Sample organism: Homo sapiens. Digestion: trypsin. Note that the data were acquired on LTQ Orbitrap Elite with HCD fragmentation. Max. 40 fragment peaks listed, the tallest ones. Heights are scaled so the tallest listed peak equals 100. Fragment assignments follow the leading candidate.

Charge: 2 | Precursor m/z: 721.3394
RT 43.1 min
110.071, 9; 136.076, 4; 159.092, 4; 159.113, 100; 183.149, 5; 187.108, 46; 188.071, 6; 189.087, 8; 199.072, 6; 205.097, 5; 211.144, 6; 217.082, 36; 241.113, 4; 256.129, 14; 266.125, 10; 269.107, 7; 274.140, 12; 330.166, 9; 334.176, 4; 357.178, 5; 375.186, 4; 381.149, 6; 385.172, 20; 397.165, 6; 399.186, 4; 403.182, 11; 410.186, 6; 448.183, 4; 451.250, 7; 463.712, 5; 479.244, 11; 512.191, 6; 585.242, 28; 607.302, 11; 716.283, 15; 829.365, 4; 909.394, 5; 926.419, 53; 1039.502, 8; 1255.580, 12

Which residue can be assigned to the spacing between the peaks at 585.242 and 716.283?
The separation is 131.041, consistent with methionine (M) at residue mass 131.040.

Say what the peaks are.
y1 at 205.097; y3 at 448.183; y4 at 585.242; y5 at 716.283; y6 at 829.365; y7 at 926.419; y7^2 at 463.712; y8 at 1039.502; y10 at 1255.580; b2 at 187.108; b3 at 274.140; b4 at 403.182; y7-NH3 at 909.394; b3-H2O at 256.129; b4-H2O at 385.172; a2 at 159.113; a4 at 375.186; int(LP-CO) at 183.149; int(SE-CO) at 189.087; int(SE-H2O) at 199.072; int(LP) at 211.144; int(SE) at 217.082; int(MH-CO) at 241.113; int(HQ) at 266.125; int(MH) at 269.107; int(SEL) at 330.166; int(HQD) at 381.149; int(MHQ) at 397.165; int(PIMH) at 479.244; int(MHQD) at 512.191; int(PIMHQ) at 607.302; immonium H at 110.071; immonium W at 159.092

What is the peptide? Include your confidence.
{"SVSELPIMHQDW": "near certain, 99%"}

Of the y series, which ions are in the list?
y1, y3, y4, y5, y6, y7, y8 and y10.